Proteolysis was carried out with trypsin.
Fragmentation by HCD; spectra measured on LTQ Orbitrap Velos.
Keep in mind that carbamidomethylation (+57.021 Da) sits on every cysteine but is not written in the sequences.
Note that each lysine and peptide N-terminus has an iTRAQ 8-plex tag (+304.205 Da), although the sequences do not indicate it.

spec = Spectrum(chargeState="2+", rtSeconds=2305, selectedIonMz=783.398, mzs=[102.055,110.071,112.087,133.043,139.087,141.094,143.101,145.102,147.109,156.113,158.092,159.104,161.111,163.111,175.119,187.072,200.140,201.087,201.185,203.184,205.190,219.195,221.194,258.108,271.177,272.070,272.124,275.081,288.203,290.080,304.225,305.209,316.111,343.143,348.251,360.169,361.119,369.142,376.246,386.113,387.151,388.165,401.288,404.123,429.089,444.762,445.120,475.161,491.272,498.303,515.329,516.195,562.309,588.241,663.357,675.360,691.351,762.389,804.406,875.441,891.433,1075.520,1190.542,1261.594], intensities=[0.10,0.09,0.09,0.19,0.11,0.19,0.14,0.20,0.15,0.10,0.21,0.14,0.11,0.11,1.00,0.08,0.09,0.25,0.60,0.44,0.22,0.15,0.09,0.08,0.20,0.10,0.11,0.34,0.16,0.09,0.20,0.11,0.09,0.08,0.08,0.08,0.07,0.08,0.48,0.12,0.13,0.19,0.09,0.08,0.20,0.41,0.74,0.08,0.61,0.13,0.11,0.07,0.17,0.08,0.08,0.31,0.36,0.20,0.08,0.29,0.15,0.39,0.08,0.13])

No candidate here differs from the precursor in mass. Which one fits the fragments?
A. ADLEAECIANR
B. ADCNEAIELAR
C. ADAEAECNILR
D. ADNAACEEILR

(C)
Matches (b and y ions) = 5 for A, 5 for B, 15 for C and 7 for D.

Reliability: firm
Ion assignments: 175.12 y1, 288.20 y2, 401.29 y3, 515.33 y4, 675.36 y5, 804.41 y6, 875.44 y7, 1075.52 y9, 1190.54 y10, 376.25 b1, 491.27 b2, 562.31 b3, 691.35 b4, 762.39 b5, 891.43 b6, 158.09 y1-NH3, 271.18 y2-NH3, 498.30 y4-NH3, 348.25 a1, 663.36 a4, 187.07 DA internal, 201.09 AE internal, 272.07 EC-H2O internal, 272.12 AEA internal, 275.08 CN internal, 290.08 EC internal, 316.11 DAE internal, 361.12 AEC internal, 386.11 ECN-H2O internal, 387.15 DAEA internal, 388.17 CNI internal, 404.12 ECN internal, 475.16 AECN internal, 102.06 imm E, 112.09 imm R-NH3, 133.04 imm C(cam), 305.21 tag ion